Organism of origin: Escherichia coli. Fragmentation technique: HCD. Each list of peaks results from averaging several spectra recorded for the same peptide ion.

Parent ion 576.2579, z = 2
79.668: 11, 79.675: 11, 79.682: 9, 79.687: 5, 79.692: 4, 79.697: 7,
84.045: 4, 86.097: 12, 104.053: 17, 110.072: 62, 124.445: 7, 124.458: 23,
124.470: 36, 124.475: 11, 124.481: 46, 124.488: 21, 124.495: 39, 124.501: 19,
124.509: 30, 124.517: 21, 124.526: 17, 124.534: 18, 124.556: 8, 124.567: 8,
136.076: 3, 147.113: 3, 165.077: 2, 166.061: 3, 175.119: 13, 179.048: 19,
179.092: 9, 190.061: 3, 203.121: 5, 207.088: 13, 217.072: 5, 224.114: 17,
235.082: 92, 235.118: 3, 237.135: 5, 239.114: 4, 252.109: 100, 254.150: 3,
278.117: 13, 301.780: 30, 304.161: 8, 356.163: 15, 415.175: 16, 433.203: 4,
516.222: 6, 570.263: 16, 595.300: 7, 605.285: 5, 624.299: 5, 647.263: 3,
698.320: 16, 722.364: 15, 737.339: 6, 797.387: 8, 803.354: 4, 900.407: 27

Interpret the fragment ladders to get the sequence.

A neutral mass of 1150.501 Da follows from the precursor at m/z 576.2579 with charge 2+.

y ions, from the C-terminus, starting at water plus a proton (19.018):
y? 179.048: +160.030 = a gap consistent with C + G
y? 278.117: +99.069 = V
y? 415.175: +137.058 = H
y? 516.222: +101.047 = T
y? 647.263: +131.041 = M
y? 803.354: +156.091 = a gap consistent with R, or G + V
y? 900.407: +97.053 = P
Spacing between the final y ion and MH+: 251.10 = a gap consistent with H + N

b ladder (N-terminus first), start = proton (1.007):
b2 252.109: +251.102 = a gap consistent with H + N
b? 737.339: +485.230 = a gap (residues unknown)
Between the last b ion and the whole peptide (MH+ - H2O): 396.16 = a gap (residues unknown)

The steps fix {251.102}P{156.091}MTHV{160.030}, where a mass stands for residues that they leave open.

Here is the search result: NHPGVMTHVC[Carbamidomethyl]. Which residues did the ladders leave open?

NH accounts for the 251.102 gap (calc. 251.102).
GV accounts for the 156.091 gap (calc. 156.090).
C[Carbamidomethyl] accounts for the 160.030 gap (calc. 160.031).
Peptide mass: 1150.501 Da (calculated).

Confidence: 99%
Matched peaks:
M immonium: 104.053
H immonium: 110.072
y1: 179.048
a2: 224.114
b2-NH3: 235.082
int(HP): 235.118
int(HV): 237.135
int(TH): 239.114
b2: 252.109
int(PGV): 254.150
y2: 278.117
y3: 415.175
y4: 516.222
y5: 647.263
b7: 737.339
y7: 803.354
y8: 900.407